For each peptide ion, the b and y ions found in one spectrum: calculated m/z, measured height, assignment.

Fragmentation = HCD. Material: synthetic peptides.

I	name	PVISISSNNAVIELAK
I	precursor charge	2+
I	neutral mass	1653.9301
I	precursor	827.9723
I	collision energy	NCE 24
m/z	rel. int. [%]	Annotation
147.113	8	y1
197.128	100	b2
218.150	15	y2
310.213	58	b3
331.234	13	y3
397.245	47	b4
460.277	24	y4
510.329	19	b5
573.361	19	y5
597.361	14	b6
629.854	4	y12++
672.429	7	y6
684.393	2	b7
729.912	19	y14++
743.466	5	y7
798.436	3	b8
857.509	7	y8
912.479	2	b9
971.552	13	y9
983.516	5	b10
1058.584	25	y10
1082.584	8	b11
1145.616	91	y11
1195.668	5	b12
1258.700	19	y12
1324.711	3	b13
1345.732	45	y13
1437.795	2	b14
1458.816	23	y14
1508.832	1	b15
1557.885	1	y15
$$$$

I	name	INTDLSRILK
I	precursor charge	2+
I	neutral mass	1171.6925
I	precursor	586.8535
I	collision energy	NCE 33
m/z	rel. int. [%]	Annotation
147.113	48	y1
228.134	79	b2
260.197	19	y2
329.182	12	b3
365.253	7	y6++
373.281	4	y3
400.717	14	b7++
422.766	4	y7++
444.209	12	b4
457.259	5	b8++
473.290	37	y8++
513.801	3	b9++
529.382	7	y4
530.311	80	y9++
616.414	36	y5
729.498	46	y6
800.426	16	b7
844.525	46	y7
913.510	20	b8
945.573	100	y8
1026.594	16	b9
1059.616	44	y9
$$$$

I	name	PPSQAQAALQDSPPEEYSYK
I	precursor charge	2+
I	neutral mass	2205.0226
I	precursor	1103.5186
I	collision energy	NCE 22
m/z	rel. int. [%]	Annotation
147.113	6	y1
282.145	5	b3
310.176	9	y2
397.208	19	y3
410.203	11	b4
481.241	10	b5
560.271	23	y4
609.299	16	b6
680.336	19	b7
689.314	12	y5
751.373	16	b8
864.457	30	b9
915.409	7	y7
992.516	18	b10
1006.466	13	y18++
1012.462	60	y8
1054.992	19	y19++
1099.494	94	y9
1107.543	100	b11
1194.575	44	b12
1214.521	17	y10
1342.580	10	y11
1455.664	13	y12
1517.723	8	b15
1526.701	9	y13
1646.766	11	b16
$$$$

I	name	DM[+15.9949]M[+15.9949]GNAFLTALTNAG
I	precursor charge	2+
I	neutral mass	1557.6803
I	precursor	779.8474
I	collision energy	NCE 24
m/z	rel. int. [%]	Annotation
147.076	8	y2
261.119	70	y3
263.070	35	b2
362.167	100	y4
410.105	29	b3
467.126	12	b4
475.251	49	y5
546.288	22	y6
581.169	21	b5
647.336	53	y7
652.207	64	b6
760.420	19	y8
799.275	53	b7
912.359	77	b8
1013.407	54	b9
1084.444	78	b10
1197.528	71	b11
1298.576	27	b12
$$$$

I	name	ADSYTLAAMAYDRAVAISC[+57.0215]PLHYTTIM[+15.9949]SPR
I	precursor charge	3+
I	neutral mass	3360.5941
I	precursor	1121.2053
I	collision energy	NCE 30
m/z	rel. int. [%]	Annotation
175.119	6	y1
187.071	3	b2
272.172	4	y2
274.103	9	b3
359.204	3	y3
437.167	2	b4
538.214	3	b5
561.274	8	y9++
666.342	8	y11++
722.336	4	b7
746.358	4	y12++
821.419	9	y7
984.482	16	y8
1045.038	4	y18++
1121.541	100	y9
1184.083	4	y20++
1271.099	3	b23++
1285.122	6	y22++
1320.640	4	y23++
1321.623	6	b24++
1331.678	5	y11
1356.159	10	y24++
1412.701	3	y25++
1500.679	4	b14
$$$$

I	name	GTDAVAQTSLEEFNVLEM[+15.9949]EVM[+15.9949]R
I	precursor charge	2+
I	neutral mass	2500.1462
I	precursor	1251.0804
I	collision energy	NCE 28
m/z	rel. int. [%]	Annotation
175.119	63	y1
322.154	36	y2
345.140	80	b4
444.209	63	b5
515.246	41	b6
697.301	41	y5
744.352	42	b8
826.343	79	y6
939.427	100	y7
1073.511	54	b11
1152.539	47	y9
1428.650	49	y11
1557.692	44	y12
1670.776	40	y13
1757.808	43	y14
1858.856	37	y15
$$$$

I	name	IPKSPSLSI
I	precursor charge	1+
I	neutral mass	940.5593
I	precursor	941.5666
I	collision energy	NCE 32
m/z	rel. int. [%]	Annotation
211.144	23	b2
219.134	14	y2
332.218	13	y3
339.239	36	b3
426.271	84	b4
516.303	100	y5
603.335	37	y6
610.356	30	b6
723.440	40	b7
731.430	31	y7
810.472	30	b8
828.483	92	y8
$$$$

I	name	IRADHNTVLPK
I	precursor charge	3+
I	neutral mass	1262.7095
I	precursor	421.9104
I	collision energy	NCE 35
m/z	rel. int. [%]	Annotation
147.113	27	y1
244.166	77	y2
297.161	28	b5++
354.183	60	b6++
357.250	14	y3
404.707	100	b7++
454.241	27	b8++
456.257	42	b4
456.318	3	y4
510.783	7	b9++
557.366	6	y5
593.315	28	b5
671.409	5	y6
707.358	4	b6
808.406	4	b7
907.474	5	b8
1020.559	2	b9
$$$$

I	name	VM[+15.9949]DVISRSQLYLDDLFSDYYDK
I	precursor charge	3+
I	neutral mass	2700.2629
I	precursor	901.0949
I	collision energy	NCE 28
m/z	rel. int. [%]	Annotation
362.138	42	b3
516.761	32	b9++
573.303	41	b10++
588.266	27	y4
790.325	31	y6
937.394	84	y7
1032.514	39	b9
1064.497	31	y17++
1121.039	40	y18++
1145.598	47	b10
1165.505	30	y9
1228.087	100	y20++
1280.532	51	y10
1308.662	30	b11
1393.616	52	y11
$$$$

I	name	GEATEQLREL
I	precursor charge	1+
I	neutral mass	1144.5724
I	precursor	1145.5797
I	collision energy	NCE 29
m/z	rel. int. [%]	Annotation
187.071	3	b2
258.108	6	b3
359.156	11	b4
417.246	9	y3
488.199	7	b5
530.330	10	y4
616.257	10	b6
658.388	53	y5
729.341	14	b7
787.431	6	y6
885.442	39	b8
888.479	4	y7
959.516	100	y8
1014.485	24	b9
1088.558	3	y9
$$$$

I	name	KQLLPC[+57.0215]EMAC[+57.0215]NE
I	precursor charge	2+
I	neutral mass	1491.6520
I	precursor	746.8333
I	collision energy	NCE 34
m/z	rel. int. [%]	Annotation
148.060	18	y1
257.161	13	b2
262.103	43	y2
370.245	36	b3
422.134	27	y3
435.231	5	b7++
483.329	100	b4
493.171	4	y4
500.751	3	b8++
536.270	2	b9++
580.382	3	b5
616.285	2	b10++
624.212	4	y5
740.412	6	b6
869.455	24	b7
1000.495	13	b8
1010.338	25	y8
1071.533	16	b9
1231.563	5	b10
$$$$

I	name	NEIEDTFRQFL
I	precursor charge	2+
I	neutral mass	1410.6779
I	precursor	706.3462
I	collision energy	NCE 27
m/z	rel. int. [%]	Annotation
132.102	4	y1
244.093	82	b2
279.170	10	y2
357.177	38	b3
407.229	2	y3
486.219	7	b4
503.235	2	b8++
563.330	11	y4
567.265	11	b9++
584.803	3	y9++
601.246	2	b5
640.799	3	b10++
702.294	2	b6
710.398	15	y5
811.446	18	y6
926.473	43	y7
1005.464	11	b8
1055.516	100	y8
1133.522	17	b9
1168.600	61	y9
1280.591	2	b10
$$$$

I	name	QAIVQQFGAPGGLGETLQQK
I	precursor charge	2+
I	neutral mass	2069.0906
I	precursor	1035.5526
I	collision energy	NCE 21
m/z	rel. int. [%]	Annotation
147.113	2	y1
200.103	5	b2
275.171	8	y2
313.187	15	b3
403.230	8	y3
412.255	13	b4
516.314	4	y4
540.314	10	b5
617.362	7	y5
668.373	11	b6
746.404	2	y6
765.899	2	y15++
803.426	12	y7
815.441	16	b7
829.928	7	y16++
872.462	8	b8
879.463	10	y17++
916.510	3	y8
936.005	5	y18++
943.500	55	b9
971.523	1	y19++
973.531	3	y9
1030.553	3	y10
1040.552	1	b10
1127.605	100	y11
1198.643	9	y12
1255.664	29	y13
1267.679	5	b13
1324.701	1	b14
1402.733	17	y14
1453.743	2	b15
1530.791	10	y15
1658.850	7	y16
1667.875	2	b17
1757.918	5	y17
1795.934	2	b18
$$$$